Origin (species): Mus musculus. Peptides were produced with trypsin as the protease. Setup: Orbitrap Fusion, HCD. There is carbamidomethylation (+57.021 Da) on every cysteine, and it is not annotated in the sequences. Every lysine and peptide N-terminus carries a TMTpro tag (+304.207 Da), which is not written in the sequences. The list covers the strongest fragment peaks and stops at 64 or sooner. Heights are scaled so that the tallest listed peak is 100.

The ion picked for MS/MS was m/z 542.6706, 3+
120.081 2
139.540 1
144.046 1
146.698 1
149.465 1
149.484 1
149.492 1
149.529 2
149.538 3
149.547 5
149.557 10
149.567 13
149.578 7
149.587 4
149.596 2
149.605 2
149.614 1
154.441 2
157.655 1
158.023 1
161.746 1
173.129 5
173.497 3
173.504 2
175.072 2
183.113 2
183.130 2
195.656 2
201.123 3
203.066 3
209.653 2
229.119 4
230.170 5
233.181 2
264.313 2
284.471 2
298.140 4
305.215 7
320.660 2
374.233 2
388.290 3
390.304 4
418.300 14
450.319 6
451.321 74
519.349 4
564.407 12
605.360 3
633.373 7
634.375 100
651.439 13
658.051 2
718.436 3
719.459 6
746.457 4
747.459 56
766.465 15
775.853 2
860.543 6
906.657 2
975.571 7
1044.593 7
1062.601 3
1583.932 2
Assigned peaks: 634.375 (b(3)); 451.321 (y(1)); 747.459 (b(4)); 766.465 (y(4)); 418.300 (b(1)); 651.439 (y(3)); 564.407 (y(2)); 305.215 (intact tag); 975.571 (b(6)); 1044.593 (b(7)-H2O); 860.543 (b(5)); 173.129 (SI-CO internal); 390.304 (a(1)); 229.119 (DI internal); 519.349 (b(2)); 201.123 (SI internal); 1062.601 (b(7)); 203.066 (DS internal); 175.072 (DS-CO internal); 183.113 (SI-H2O internal)
Candidate: ITDILDSIK 99%
Formula: C61[13C]14H130N12[15N]4O22; Backbone bonds with an ion: 8 of 8; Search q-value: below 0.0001; Species: Mus musculus; Stretches of unproven order: none